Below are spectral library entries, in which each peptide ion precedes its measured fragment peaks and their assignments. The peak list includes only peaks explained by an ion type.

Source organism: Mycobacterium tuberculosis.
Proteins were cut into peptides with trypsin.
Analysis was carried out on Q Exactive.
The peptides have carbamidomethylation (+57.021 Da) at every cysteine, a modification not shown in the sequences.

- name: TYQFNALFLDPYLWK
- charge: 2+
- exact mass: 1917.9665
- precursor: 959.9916
147.11   18 <y1>
237.12   100 <a2>
261.12   18 <internal PY>
265.12   24 <b2>
292.13   15 <internal YQ>
333.19   32 <y2>
374.21   33 <internal PYL>
393.18   21 <b3>
446.28   10 <y3>
706.39   99 <y5>
821.41   17 <y6>
934.51   16 <y7>
1081.55   31 <y8>
1194.65   14 <y9>
END
Reliability: very strong

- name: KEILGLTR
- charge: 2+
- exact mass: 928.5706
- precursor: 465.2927
175.12   100 <y1>
240.14   27 <b2-H2O>
446.28   39 <y4>
559.36   54 <y5>
672.45   48 <y6>
801.49   66 <y7>
END
Reliability: very strong

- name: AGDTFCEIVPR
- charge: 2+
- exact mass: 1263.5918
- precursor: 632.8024
120.08   46 <Imm-F>
175.12   79 <y1>
197.13   40 <internal VP>
255.15   50 <y2-NH3>
272.17   100 <y2>
484.33   47 <y4>
920.47   89 <y7>
END
Reliability: very strong

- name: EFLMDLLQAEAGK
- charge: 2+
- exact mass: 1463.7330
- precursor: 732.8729
120.08   100 <Imm-F>
129.10   30 <y1-H2O>
204.13   28 <y2>
245.13   22 <internal LM>
249.12   80 <a2>
259.11   27 <b2-H2O>
275.17   29 <y3>
277.12   77 <b2>
475.24   27 <y5>
716.38   35 <y7>
944.49   37 <y9>
END
Reliability: very strong

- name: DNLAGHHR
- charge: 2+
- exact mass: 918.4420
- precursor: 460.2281
175.12   46 <y1>
230.08   100 <b2>
312.18   15 <y2>
343.16   15 <b3>
506.26   66 <y4>
577.29   81 <y5>
690.37   23 <y6>
END
Reliability: very strong